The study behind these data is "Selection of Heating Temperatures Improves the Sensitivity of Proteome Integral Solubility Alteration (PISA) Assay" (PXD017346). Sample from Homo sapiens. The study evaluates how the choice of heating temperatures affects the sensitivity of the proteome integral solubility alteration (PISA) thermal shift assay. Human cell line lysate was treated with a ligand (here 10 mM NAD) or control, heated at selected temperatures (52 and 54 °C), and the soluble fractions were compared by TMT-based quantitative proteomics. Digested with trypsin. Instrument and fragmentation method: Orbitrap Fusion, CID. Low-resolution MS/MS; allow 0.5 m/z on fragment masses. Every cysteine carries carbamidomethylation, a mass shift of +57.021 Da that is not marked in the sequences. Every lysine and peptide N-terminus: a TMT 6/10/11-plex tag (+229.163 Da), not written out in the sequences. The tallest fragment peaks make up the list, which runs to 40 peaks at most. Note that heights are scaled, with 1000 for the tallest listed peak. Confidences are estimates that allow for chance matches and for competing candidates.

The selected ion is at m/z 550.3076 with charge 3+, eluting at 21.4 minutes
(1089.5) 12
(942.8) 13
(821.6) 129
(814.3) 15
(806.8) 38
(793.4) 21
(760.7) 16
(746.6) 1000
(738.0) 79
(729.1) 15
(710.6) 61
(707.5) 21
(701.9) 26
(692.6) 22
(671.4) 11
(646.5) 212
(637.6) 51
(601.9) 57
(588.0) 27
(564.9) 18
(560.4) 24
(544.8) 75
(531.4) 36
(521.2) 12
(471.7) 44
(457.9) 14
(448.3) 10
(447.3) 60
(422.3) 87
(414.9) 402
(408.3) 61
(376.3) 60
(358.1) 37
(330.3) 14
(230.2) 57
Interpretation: QYGNEVFLAK + a sodium ion in place of a proton (+21.982 Da) (site open) (0.90)
From protein: T-complex protein 1 subunit theta (CCT8, P50990)
Protein positions: 172-181
Taxon: Homo sapiens
Marked peaks:
y1 376.3
b5(2+) 422.3
y2 447.3
y2 M+1 448.3
b6(2+) 471.7
y3 560.4
b8(2+) 601.9
y9(2+) 646.5
y4 707.5
b7 1089.5